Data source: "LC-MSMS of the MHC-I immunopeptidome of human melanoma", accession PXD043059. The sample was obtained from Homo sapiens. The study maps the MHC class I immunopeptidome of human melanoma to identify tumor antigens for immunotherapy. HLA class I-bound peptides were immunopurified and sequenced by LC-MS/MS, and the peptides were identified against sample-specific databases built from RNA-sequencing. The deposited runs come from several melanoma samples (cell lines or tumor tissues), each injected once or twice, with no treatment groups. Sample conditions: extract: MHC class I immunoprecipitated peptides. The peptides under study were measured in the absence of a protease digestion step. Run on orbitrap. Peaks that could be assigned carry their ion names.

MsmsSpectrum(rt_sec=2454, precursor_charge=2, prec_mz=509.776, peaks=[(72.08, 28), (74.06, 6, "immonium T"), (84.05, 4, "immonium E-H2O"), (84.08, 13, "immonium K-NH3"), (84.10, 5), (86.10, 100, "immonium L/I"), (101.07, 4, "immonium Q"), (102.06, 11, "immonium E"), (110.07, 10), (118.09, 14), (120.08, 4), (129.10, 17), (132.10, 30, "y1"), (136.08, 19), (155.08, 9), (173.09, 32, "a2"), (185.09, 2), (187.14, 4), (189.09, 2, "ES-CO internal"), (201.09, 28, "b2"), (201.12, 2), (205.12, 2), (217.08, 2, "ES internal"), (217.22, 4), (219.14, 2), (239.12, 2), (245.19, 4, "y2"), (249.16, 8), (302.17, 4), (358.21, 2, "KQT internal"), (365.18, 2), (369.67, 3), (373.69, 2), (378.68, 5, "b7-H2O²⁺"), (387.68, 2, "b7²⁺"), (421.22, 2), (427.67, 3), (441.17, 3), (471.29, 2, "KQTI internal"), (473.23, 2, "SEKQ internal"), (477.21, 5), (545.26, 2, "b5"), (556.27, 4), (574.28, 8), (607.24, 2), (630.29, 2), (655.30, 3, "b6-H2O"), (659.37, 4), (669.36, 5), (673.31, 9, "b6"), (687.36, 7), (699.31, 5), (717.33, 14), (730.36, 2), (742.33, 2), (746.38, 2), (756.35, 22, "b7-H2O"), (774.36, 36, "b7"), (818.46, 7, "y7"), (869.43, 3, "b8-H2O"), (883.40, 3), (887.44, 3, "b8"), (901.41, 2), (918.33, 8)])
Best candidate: AESEKQTII
P(correct): 0.50
Not ruled out: AEDKTQTII - 0.45
Different peptides fit this precursor.
Observed mass: 1017.537 Da
Another precursor seems to contribute: YLTHDSPSV/2 at m/z 509.75, with 118.09 [y1] | 205.12 [y2] | 302.17 [y3] | 630.29 [b5] | 742.33 [y7] | 901.41 [b8]